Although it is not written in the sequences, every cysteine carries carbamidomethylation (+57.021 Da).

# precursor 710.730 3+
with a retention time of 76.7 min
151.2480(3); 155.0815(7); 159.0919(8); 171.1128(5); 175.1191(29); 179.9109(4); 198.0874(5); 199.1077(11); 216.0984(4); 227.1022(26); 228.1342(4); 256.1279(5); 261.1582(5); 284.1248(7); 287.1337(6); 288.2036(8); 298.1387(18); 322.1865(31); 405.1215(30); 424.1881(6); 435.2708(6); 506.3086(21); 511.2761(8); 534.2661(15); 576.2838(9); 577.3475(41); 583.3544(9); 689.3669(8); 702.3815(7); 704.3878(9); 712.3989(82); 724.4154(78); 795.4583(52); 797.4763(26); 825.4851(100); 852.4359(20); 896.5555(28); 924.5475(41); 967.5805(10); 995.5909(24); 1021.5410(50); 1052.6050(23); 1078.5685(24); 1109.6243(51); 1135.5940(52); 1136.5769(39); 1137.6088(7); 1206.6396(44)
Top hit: RLALEELVAGGPEAFAAFLR
Est. probability: 99%
Modified residues: none
Molecular formula: C98H156N26O27
Matched intensity: 77%
Bond coverage: 14 of 19
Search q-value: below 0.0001
Protein match: Protein FAM83D (FAM83D, Q9H4H8)
Location: 33-52
Precursor neutral mass: 2129.168 Da
Order not shown by the fragments: R1-E5, P12-E13
Peak identities:
151.2480(3) [?]; 155.0815(7) [internal GP]; 159.0919(8) [?]; 171.1128(5) [internal VA]; 175.1191(29) [y1]; 179.9109(4) [?]; 198.0874(5) [?]; 199.1077(11) [internal PE-CO]; 216.0984(4) [?]; 227.1022(26) [internal PE]; 228.1342(4) [internal VAG]; 256.1279(5) [?]; 261.1582(5) [internal FL]; 284.1248(7) [internal GPE]; 287.1337(6) [?]; 288.2036(8) [y2]; 298.1387(18) [internal PEA]; 322.1865(31) [?]; 405.1215(30) [?]; 424.1881(6) [?]; 435.2708(6) [y3]; 506.3086(21) [y4]; 511.2761(8) [y9++]; 534.2661(15) [?]; 576.2838(9) [?]; 577.3475(41) [y5]; 583.3544(9) [b5]; 689.3669(8) [?]; 702.3815(7) [?]; 704.3878(9) [?]; 712.3989(82) [b6]; 724.4154(78) [y6]; 795.4583(52) [y7]; 797.4763(26) [?]; 825.4851(100) [b7]; 852.4359(20) [?]; 896.5555(28) [a8]; 924.5475(41) [b8]; 967.5805(10) [?]; 995.5909(24) [b9]; 1021.5410(50) [y9]; 1052.6050(23) [b10]; 1078.5685(24) [y10]; 1109.6243(51) [b11]; 1135.5940(52) [y11]; 1136.5769(39) [?]; 1137.6088(7) [?]; 1206.6396(44) [y12]

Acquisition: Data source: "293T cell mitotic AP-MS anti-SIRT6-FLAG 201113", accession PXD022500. Material from Homo sapiens was analysed. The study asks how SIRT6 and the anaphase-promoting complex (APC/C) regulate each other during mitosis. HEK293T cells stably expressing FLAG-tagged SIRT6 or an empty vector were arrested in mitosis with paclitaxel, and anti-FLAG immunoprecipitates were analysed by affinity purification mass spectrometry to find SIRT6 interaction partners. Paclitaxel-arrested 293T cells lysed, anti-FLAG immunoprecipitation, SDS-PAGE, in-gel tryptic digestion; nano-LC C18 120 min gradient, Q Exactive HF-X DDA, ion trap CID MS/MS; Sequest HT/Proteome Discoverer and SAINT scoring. Experimental condition: strain: HEK293T; material: cells; treatment: paclitaxel (mitotic arrest); time: mitosis; medium: DMEM with 10% fetal bovine serum; extract: anti-FLAG immunoprecipitation, in-gel digest. The protease here was trypsin. Ion dissociation was performed by HCD.